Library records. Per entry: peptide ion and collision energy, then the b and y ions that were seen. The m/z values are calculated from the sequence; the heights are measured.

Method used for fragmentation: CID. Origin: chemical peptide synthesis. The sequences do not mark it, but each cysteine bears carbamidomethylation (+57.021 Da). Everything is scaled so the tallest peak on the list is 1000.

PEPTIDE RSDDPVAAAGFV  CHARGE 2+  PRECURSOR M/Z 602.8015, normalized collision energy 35
265.1547:60 = y2
322.1761:60 = y3
371.1799:140 = b7(2+)
393.2133:110 = y4
406.6985:40 = b8(2+)
442.2170:150 = b9(2+)
464.2504:70 = y5
470.7278:380 = b10(2+)
474.1943:30 = b4
535.2875:170 = y6
544.2620:1000 = b11(2+)
571.2471:80 = b5
634.3559:70 = y7
670.3155:110 = b6
731.4086:30 = y8
741.3526:110 = b7
812.3897:230 = b8
846.4356:20 = y9
883.4268:230 = b9
940.4483:360 = b10
1087.5167:30 = b11

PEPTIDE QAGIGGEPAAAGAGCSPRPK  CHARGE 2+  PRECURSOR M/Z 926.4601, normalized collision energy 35
497.3195:111 = y4
500.7533:28 = y10(2+)
584.3515:111 = y5
613.2940:83 = b7
620.3168:333 = y13(2+)
684.8381:28 = y14(2+)
713.3488:56 = y15(2+)
741.8596:222 = y16(2+)
744.3821:56 = y6
781.3839:56 = b9
798.4016:111 = y17(2+)
801.4036:278 = y7
826.9123:417 = y18(2+)
852.4210:56 = b10
853.4073:333 = b19(2+)
862.4308:250 = y19(2+)
872.4407:194 = y8
929.4622:28 = y9
1000.4993:333 = y10
1051.5167:28 = b13
1071.5364:194 = y11
1142.5735:28 = y12
1239.6262:1000 = y13
1425.6903:56 = y15
1482.7118:194 = y16
1608.7548:28 = b18

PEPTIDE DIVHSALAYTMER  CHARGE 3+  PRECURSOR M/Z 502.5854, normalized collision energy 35
175.1190:31 = y1
229.1183:83 = b2
268.6285:94 = y4(2+)
276.6425:21 = b5(2+)
304.1616:115 = y2
312.1610:31 = b6(2+)
328.1867:21 = b3
350.1602:458 = y5(2+)
368.7030:250 = b7(2+)
385.6787:94 = y6(2+)
404.2216:531 = b8(2+)
435.2020:375 = y3
442.2207:52 = y7(2+)
465.2456:31 = b4
477.7393:10 = y8(2+)
485.7533:458 = b9(2+)
536.2497:1000 = y4
589.7848:21 = y10(2+)
601.7974:52 = b11(2+)
623.3148:188 = b6
639.3190:177 = y11(2+)
666.3187:42 = b12(2+)
695.8610:21 = y12(2+)
699.3130:396 = y5
736.3988:365 = b7
770.3502:104 = y6
807.4359:438 = b8
970.4993:73 = b9

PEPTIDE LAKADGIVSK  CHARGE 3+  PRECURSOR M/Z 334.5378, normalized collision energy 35
147.1128:90 = y1
157.1153:60 = b3(2+)
167.1103:50 = y3(2+)
185.1284:60 = b2
223.6523:20 = y4(2+)
234.1448:150 = y2
250.1474:60 = b5(2+)
278.6581:20 = b6(2+)
309.6765:10 = y6(2+)
313.2234:40 = b3
384.7343:40 = b8(2+)
409.2425:210 = y8(2+)
428.2504:20 = b9(2+)
444.7611:1000 = y9(2+)
499.2875:30 = b5
503.3188:50 = y5
556.3090:90 = b6
669.3930:50 = b7
689.3828:20 = y7

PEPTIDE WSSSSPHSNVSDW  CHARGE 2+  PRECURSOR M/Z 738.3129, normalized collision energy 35
274.1186:90 = b2
320.1241:130 = y2
385.1668:20 = b7(2+)
407.1561:120 = y3
428.6828:20 = b8(2+)
448.1827:10 = b4
485.7043:30 = b9(2+)
506.2245:30 = y4
514.7252:20 = y9(2+)
535.2147:140 = b5
578.7545:20 = b11(2+)
601.7573:230 = y11(2+)
620.2675:30 = y5
632.2675:50 = b6
636.2680:1000 = b12(2+)
645.2733:130 = y12(2+)
707.2995:460 = y6
769.3264:100 = b7
844.3584:70 = y7
856.3584:100 = b8
941.4112:330 = y8
970.4013:30 = b9
1028.4432:80 = y9
1069.4697:390 = b10
1115.4752:80 = y10
1156.5018:240 = b11
1202.5072:340 = y11
1271.5287:170 = b12
1289.5393:90 = y12